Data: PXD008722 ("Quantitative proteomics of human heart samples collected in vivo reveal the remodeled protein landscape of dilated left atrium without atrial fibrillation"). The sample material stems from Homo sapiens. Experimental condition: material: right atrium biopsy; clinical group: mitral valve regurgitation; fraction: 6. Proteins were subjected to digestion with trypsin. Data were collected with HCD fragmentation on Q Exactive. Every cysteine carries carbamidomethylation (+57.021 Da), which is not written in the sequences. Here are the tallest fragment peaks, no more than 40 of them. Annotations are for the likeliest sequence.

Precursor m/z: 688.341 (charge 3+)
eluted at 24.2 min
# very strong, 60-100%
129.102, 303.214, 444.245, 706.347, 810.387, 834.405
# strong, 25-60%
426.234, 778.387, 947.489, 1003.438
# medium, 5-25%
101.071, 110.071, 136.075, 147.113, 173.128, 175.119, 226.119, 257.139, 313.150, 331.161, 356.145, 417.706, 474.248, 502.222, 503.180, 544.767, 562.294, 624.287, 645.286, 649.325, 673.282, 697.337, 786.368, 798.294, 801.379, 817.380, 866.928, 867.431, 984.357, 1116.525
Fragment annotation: 706.35 = y7 | 810.39 = y15++ | 303.21 = y2 | 834.41 = y8 | 444.25 = b4 | 947.49 = y9 | 778.39 = y15-CH4SO++ | 426.23 = b4-H2O | 1003.44 = b9 | 1116.53 = b10 | 175.12 = y1 | 817.38 = y8-NH3 | 331.16 = b3 | 649.33 = y6 | 867.43 = y16++ isotope | 313.15 = b3-H2O | 562.29 = y5 | 866.93 = y16++ | 502.22 = b9++ | 801.38 = y15-H2O++ | 356.15 = PEE internal | 503.18 = PEEM(+15.99) internal | 673.28 = PEEM(+15.99)GL internal | 101.07 = imm(Q) | 474.25 = y9++ | 417.71 = y8++ | 786.37 = b15-NH3++ | 697.34 = y13++
Putative peptide: SDKLPEEM(+15.99)GLLQGSSGDKR (0.99)
Monoisotopic mass: 2062.0001 Da
Share of listed intensity explained: 78%
Protein's organism: Homo sapiens
Observed mass: 2062.001 Da